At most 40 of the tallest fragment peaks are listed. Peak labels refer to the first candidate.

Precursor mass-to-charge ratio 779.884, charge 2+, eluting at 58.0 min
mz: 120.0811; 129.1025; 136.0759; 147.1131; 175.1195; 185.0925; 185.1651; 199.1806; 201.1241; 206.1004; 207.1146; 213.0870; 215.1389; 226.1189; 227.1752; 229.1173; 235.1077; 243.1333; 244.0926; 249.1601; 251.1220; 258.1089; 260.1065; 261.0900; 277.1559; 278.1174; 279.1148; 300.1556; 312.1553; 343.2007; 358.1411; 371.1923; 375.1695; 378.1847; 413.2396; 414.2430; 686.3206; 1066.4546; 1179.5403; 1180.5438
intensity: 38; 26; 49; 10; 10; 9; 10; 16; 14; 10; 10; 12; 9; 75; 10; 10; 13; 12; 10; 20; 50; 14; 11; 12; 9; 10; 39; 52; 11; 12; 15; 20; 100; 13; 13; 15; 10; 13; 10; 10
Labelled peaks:
m/z 375.17: y3
m/z 300.16: int. AEV
m/z 120.08: imm. F
m/z 358.14: y3-17
m/z 258.11: int. GAE
m/z 261.09: y2-17
m/z 260.11: y2-18
m/z 312.16: int. PDV
m/z 278.12: y2
m/z 686.32: y6
Candidates:
1. GGAEVQIFAPDVPQM 60%

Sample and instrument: Sampled organism(s): Mus musculus. Conditions of this sample: material: kidney mitochondrial membranes; genotype: Ndufs4 knockout (-/-); health: Leigh syndrome model; time: age 4-5 weeks. Digest: trypsin. Measured on Q Exactive HF (HCD).